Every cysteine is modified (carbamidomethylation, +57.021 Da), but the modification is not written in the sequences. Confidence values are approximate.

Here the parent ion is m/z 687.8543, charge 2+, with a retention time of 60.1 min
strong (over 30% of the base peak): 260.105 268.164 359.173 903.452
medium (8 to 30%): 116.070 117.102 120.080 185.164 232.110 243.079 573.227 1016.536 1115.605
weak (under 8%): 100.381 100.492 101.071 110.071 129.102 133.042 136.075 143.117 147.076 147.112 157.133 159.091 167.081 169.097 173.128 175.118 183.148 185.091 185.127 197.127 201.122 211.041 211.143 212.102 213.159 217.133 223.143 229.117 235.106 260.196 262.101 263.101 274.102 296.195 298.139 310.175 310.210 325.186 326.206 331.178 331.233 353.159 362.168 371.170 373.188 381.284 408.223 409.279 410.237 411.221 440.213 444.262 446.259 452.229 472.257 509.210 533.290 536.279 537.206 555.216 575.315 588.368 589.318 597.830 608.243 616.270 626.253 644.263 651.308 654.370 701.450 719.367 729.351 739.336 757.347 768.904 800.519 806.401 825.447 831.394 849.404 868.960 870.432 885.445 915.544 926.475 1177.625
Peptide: VCVIPSWSDALK
Probability: 99%
Modifications: only the fixed ones; Calculated mass: 1373.7013 Da; Explained intensity: 62%; Bonds covered: 10 of 11; Source protein: LOW QUALITY PROTEIN: dynein heavy chain 8, axonemal-like (LOC116303772, A0A6P8ISM8); Order not shown by the fragments: V1-C2
Peak annotations:
  129.102 y_1-H2O
  133.042 imm C(cam)
  147.112 y_1
  157.133 AL-CO internal
  159.091 imm W
  167.081 PS-H2O internal
  183.148 IP-CO internal
  185.091 PS internal
  185.127 AL internal
  185.164 VI-CO internal
  211.143 IP internal
  213.159 VI internal
  232.110 a_2
  260.105 b_2
  260.196 y_2
  274.102 SDA internal
  310.210 VIP internal
  331.178 a_3
  331.233 y_3
  353.159 PSW-H2O internal
  359.173 b_3
  371.170 PSW internal
  373.188 CVI internal
  444.262 a_4
  446.259 y_4
  452.229 y_8²⁺
  472.257 b_4
  533.290 y_5
  573.227 PSWSD internal
  644.263 PSWSDA internal
  719.367 y_6
  806.401 y_7
  885.445 y_8-H2O
  903.452 y_8
  1016.536 y_9
  1115.605 y_10

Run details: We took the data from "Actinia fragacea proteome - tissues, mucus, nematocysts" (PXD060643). The sample analysed here came from Actinia fragacea. Conditions of this sample: extract: SDT buffer protein extract, trypsin digest. Digested with trypsin. Instrument = Q Exactive HF; fragmentation = HCD.